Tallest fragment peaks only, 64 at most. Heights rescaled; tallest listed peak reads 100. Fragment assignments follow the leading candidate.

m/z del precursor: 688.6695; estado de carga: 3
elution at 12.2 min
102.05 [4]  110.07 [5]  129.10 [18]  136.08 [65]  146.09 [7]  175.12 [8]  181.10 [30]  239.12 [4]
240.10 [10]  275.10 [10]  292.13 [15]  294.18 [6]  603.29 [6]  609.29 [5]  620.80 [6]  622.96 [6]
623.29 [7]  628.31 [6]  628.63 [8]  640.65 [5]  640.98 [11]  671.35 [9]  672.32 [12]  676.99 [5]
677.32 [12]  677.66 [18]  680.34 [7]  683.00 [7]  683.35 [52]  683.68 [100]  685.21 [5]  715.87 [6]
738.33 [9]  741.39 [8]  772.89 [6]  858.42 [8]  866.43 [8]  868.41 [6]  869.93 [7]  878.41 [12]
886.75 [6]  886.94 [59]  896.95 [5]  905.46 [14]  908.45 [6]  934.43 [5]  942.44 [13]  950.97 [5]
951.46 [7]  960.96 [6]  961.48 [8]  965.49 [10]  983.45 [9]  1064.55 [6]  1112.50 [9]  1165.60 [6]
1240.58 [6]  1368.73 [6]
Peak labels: y2 (294.18), y5 (609.29), y6 (738.33), y7 (866.43), y8 (965.49), y9 (1064.55), y10 (1165.60), y12²⁺ (680.34), y13²⁺ (715.87), y14²⁺ (772.89), y16²⁺ (858.42), y17²⁺ (886.94), y18²⁺ (950.97), b2 (292.13), y1-H2O (129.10), y12-H2O²⁺ (671.35), y17-NH3²⁺ (878.41), y18-NH3²⁺ (942.44), b2-NH3 (275.10), parent-NH3³⁺ (683.00), imm(E) (102.05), imm(H) (110.07), imm(Y) (136.08), y18²⁺ M+1 (951.46)
ID: YQGGNNAGHTVVKEGEEFK 0.99
Calculated mass: 2062.9708 Da; Explained intensity: 42%; Bond coverage: 13 of 18; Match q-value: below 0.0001; Protein: Adenylosuccinate synthetase (purA, A0A8S0WE23); Taxon: Acididesulfobacillus acetoxydans; Precursor neutral mass: 2062.987 Da

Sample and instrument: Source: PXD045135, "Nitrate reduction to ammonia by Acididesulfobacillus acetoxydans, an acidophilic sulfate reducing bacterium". The material is from Acididesulfobacillus acetoxydans. The protease here was trypsin. Mass spectrometer: Orbitrap Exploris 480. Fragmentation method: HCD.